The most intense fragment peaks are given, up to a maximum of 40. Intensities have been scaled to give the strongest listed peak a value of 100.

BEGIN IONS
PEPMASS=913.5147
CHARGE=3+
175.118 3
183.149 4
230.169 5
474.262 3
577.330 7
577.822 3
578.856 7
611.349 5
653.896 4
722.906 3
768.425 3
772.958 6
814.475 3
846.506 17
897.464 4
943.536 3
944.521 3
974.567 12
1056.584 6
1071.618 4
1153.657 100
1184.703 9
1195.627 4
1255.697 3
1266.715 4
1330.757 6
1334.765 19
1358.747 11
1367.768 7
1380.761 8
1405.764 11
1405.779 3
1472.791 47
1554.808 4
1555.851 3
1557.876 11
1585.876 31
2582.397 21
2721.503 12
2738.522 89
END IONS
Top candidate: (tmt)-SK(tmt)GDQPLC(pam)NIPIENILAVER (99%)
PTMs: a TMT 6/10/11-plex tag on the N-terminus, a TMT 6/10/11-plex tag on K2 and propionamide on C8
Error: +0.7 ppm
Matched intensity: 71%
Source protein: Ras GTPase-activating protein 3 (Rasa3, Q60790)
Organism: Mus musculus
Order not shown by the fragments: S1-D4, P11-E13, N14-L16, A17-E19
Fragment annotation: 175.118 -> y1, 230.169 -> cleaved tag, 474.262 -> y4, 577.330 -> y10++, 814.475 -> y7, 846.506 -> b4, 974.567 -> b5, 1071.618 -> b6, 1153.657 -> y10, 1184.703 -> b7, 1330.757 -> a8, 1358.747 -> b8, 1472.791 -> b9, 1557.876 -> a10, 1585.876 -> b10, 2738.522 -> p

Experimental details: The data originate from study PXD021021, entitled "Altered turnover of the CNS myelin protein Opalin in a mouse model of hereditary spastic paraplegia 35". Species: Mus musculus. Myelin purified from brain by sucrose gradient; acetone precipitation, DTT reduction, acrylamide alkylation, trypsin digestion, TMTsixplex labelling, OFFGEL fractionation (12 fractions), StageTip desalting; Easy-nLC C18 60 min gradient, Orbitrap Velos HCD top10. Conditions of this sample: material: brain myelin; mixed conditions: wild type and FA2H knockout at 6, 13 and 17 months. The digesting enzyme was trypsin. The experiment used LTQ Orbitrap Velos as its mass spectrometer. Processing: isotope clusters collapsed and converted to charge 1; other peaks left as measured.